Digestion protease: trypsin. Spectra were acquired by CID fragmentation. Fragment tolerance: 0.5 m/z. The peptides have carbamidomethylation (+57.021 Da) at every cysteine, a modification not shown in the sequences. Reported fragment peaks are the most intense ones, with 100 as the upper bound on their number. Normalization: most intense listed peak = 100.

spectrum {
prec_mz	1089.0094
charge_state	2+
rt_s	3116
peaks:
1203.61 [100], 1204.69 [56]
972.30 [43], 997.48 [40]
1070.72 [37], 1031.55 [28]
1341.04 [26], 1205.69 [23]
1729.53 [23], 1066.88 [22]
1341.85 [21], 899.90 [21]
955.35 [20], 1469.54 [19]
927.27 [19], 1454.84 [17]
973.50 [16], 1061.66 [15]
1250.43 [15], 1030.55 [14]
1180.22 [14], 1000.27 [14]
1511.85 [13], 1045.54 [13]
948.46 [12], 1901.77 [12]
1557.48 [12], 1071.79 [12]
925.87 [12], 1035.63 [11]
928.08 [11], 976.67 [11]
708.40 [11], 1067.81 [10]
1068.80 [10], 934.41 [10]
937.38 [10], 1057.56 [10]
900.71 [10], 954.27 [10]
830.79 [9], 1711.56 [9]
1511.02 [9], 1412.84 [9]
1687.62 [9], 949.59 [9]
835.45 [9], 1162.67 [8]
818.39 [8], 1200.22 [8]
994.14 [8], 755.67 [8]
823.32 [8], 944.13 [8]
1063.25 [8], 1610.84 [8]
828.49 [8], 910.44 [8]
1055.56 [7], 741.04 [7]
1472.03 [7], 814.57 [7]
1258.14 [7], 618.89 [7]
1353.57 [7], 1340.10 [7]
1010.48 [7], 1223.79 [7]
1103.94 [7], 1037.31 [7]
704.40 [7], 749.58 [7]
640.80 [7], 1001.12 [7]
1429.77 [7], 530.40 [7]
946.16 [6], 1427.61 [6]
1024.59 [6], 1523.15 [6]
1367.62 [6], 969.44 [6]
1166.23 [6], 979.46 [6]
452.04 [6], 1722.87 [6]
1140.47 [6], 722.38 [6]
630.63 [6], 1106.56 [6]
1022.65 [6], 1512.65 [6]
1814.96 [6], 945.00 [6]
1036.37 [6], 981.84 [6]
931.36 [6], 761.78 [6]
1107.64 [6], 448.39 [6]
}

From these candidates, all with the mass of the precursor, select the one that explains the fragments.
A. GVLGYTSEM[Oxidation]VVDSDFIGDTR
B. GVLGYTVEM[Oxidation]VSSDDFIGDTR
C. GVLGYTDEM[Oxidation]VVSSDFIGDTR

Answer: C
b and y ions matched: 12 for A, 10 for B and 15 for C.

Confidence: confident, 99%
Fragment annotation: 997.48 = y9+, 1729.53 = b16+, 1469.54 = b14+, 1180.22 = b11+, 1901.77 = b18+, 925.87 = y16++, 708.40 = y6+, 954.27 = a9+ or y17++, 1711.56 = b16-H2O+, 1687.62 = y15+, 835.45 = b8+ or y15-H2O++, 823.32 = y7+, 1063.25 = b10-H2O+, 910.44 = y8+